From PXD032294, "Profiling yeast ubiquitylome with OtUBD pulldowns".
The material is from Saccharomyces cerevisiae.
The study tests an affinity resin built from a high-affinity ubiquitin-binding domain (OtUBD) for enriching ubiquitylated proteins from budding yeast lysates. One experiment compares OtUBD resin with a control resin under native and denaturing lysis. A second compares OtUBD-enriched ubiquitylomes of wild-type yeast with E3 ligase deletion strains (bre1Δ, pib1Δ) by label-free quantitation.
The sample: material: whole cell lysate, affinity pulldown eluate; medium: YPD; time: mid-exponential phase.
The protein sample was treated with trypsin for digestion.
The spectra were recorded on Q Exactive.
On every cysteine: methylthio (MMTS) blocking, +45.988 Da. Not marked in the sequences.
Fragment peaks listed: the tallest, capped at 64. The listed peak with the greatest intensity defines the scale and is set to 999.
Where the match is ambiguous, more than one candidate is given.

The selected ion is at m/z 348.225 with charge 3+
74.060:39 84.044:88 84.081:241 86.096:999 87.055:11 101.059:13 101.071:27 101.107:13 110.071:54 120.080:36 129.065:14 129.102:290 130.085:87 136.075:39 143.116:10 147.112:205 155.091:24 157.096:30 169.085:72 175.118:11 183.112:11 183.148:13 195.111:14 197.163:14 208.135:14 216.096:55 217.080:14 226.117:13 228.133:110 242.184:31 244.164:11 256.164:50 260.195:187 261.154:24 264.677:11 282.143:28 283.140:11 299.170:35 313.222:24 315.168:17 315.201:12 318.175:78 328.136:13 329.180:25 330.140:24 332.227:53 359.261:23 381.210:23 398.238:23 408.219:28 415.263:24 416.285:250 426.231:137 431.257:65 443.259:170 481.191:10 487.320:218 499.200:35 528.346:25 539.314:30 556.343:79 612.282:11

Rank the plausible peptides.
KVSQIAGVLK
Confidence in the match: 0.99
Other possibilities: none

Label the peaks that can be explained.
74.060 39 y1++
84.044 88 immonium Q-NH3
84.081 241 immonium K-NH3
86.096 999 immonium L/I
87.055 11 n/a
101.059 13 n/a
101.071 27 immonium Q
101.107 13 a1+
110.071 54 n/a
120.080 36 n/a
129.065 14 AG internal
129.102 290 y1-H2O+
130.085 87 y1-NH3+
136.075 39 n/a
143.116 10 n/a
147.112 205 y1+
155.091 24 n/a
157.096 30 GV internal
169.085 72 n/a
175.118 11 n/a
183.112 11 n/a
183.148 13 n/a
195.111 14 n/a
197.163 14 n/a
208.135 14 n/a
216.096 55 SQ internal
217.080 14 n/a
226.117 13 n/a
228.133 110 AGV internal
242.184 31 y2-H2O+
244.164 11 y5++
256.164 50 n/a
260.195 187 y2+
261.154 24 n/a
264.677 11 n/a
282.143 28 n/a
283.140 11 n/a
299.170 35 n/a
313.222 24 n/a
315.168 17 n/a
315.201 12 b3+
318.175 78 n/a
328.136 13 n/a
329.180 25 SQI internal
330.140 24 n/a
332.227 53 n/a
359.261 23 y3+
381.210 23 n/a
398.238 23 n/a
408.219 28 n/a
415.263 24 a4+
416.285 250 y4+
426.231 137 b4-NH3+
431.257 65 n/a
443.259 170 b4+
481.191 10 n/a
487.320 218 y5+
499.200 35 n/a
528.346 25 a5+
539.314 30 b5-NH3+
556.343 79 b5+
612.282 11 n/a

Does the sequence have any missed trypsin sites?
Count: 1. Location: after K1.

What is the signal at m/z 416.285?
m/z 416.285 corresponds to y4+, i.e. the last 4 residues (GVLK), charge 1+.

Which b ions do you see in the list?
b3, b4 and b5.